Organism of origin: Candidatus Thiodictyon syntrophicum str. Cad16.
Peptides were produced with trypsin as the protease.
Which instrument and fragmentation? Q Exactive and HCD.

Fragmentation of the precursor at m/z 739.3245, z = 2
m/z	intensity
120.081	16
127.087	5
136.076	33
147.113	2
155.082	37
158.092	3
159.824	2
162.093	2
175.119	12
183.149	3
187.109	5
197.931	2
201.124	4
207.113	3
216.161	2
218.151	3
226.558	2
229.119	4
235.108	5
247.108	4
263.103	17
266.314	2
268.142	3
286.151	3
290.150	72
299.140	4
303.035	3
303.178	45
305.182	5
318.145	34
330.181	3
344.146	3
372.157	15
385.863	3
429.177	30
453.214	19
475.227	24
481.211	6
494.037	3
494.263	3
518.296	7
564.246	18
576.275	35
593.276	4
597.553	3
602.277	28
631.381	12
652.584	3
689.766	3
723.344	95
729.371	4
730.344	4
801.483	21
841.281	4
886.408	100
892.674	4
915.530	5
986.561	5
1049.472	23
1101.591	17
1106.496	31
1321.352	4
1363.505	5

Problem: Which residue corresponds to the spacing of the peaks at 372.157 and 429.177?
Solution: A residue mass of 57.021, that of glycine (G), matches the observed gap of 57.020.

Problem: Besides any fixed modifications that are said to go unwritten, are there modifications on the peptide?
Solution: Yes. What should be reported: cyclisation to pyroglutamate on the N-terminus.

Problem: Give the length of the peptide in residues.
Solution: Length: 13 residues.

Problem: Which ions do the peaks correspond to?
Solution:
- y1, 175.119
- y3, 303.178
- y5, 475.227
- y6, 576.275
- y7, 723.344
- y8, 886.408
- y9, 1049.472
- y10, 1106.496
- y11²⁺, 602.277
- b3, 372.157
- b4, 429.177
- y1-NH3, 158.092
- y3-NH3, 286.151
- y11-H2O²⁺, 593.276
- a2, 247.108
- internal PG-CO, 127.087
- internal PG, 155.082
- internal YPG, 318.145
- internal YPGY, 481.211
- Imm-F, 120.081
- Imm-Y, 136.076

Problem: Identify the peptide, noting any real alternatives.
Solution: [-17.0265]-QYPGYYFTGDGAR
Probability: 0.99
Probably co-isolated: FDIDANGILNVSAK, 2+, precursor 738.89. Ions: y1 147.113, y2 218.151, b2 263.103, y3 305.182, y5 518.296, y6 631.381, y8 801.483, y9 915.530, y10 986.561, y11 1101.591